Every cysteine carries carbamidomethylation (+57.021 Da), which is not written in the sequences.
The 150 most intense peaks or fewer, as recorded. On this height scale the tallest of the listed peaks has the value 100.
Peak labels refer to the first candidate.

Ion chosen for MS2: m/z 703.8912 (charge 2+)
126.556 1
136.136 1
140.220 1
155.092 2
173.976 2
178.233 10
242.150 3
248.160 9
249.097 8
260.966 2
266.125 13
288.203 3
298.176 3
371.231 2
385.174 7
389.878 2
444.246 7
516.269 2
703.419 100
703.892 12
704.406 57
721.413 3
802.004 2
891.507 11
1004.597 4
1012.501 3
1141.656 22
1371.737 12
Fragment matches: 248.16 y2 +TK, 721.41 y7, 891.51 y9 +AV, 1004.60 y10 +I, 1141.66 y11 +H, 266.13 b2 +HQ, 516.27 b4 +HI, 249.10 b2-NH3, 385.17 b3-H2O, 703.89 parent 2+
Proposed peptide: HQHIAVVSTSVTK (very likely)
Mods: none | Formula: C61H103N19O19 | Precursor mass error: +0.1 ppm | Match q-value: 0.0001 | Observed mass: 1405.768 Da

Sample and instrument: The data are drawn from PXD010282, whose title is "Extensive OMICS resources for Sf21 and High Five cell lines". Species listed for the study: Spodoptera frugiperda and Trichoplusia ni. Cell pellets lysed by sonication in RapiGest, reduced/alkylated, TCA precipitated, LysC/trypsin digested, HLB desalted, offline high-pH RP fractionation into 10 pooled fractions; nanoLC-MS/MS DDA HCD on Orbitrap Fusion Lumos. Sample details: strain: High Five; material: cells; extract: tryptic peptides, high pH reversed-phase prefractionated; method: MaxQuant Andromeda peak list, HCD FTMS. Digest: trypsin. Fragments with a clear isotope pattern were recalculated as singly charged ions.